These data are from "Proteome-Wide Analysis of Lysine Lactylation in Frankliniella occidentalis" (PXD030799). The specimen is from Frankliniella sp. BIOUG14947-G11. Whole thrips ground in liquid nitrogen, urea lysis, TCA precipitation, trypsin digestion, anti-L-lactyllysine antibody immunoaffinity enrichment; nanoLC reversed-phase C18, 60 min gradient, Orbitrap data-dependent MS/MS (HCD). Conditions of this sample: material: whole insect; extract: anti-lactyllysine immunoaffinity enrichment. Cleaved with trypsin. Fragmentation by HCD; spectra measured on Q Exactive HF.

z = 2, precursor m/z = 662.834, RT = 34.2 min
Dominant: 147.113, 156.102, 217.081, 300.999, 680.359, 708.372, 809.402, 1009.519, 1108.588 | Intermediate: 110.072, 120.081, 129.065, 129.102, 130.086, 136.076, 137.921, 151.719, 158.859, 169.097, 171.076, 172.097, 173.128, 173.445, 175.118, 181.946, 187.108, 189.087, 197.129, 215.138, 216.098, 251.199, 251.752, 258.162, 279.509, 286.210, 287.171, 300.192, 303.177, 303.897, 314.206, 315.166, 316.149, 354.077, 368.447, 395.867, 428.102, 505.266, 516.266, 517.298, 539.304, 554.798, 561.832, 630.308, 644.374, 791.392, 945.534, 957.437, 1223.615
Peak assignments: y1 = 147.113, y4 = 517.298, y5 = 680.359, y6 = 809.402, y7 = 1009.519, y7²⁺ = 505.266, y8 = 1108.588, y8²⁺ = 554.798, y9 = 1223.615, b2 = 217.081, b3 = 316.149, b4 = 516.266, y1-H2O = 129.102, y1-NH3 = 130.086, y6-H2O = 791.392, a2 = 189.087, internal VK[Lactyl] = 300.192, Y immonium = 136.076
Best candidate: TDVK[Lactyl]EYQELK (probable, 90%)
Modifications: lactylation on K4
Calculated mass: 1323.6558 Da
Bonds covered: 7 of 9
Stretches of unproven order: Q7-L9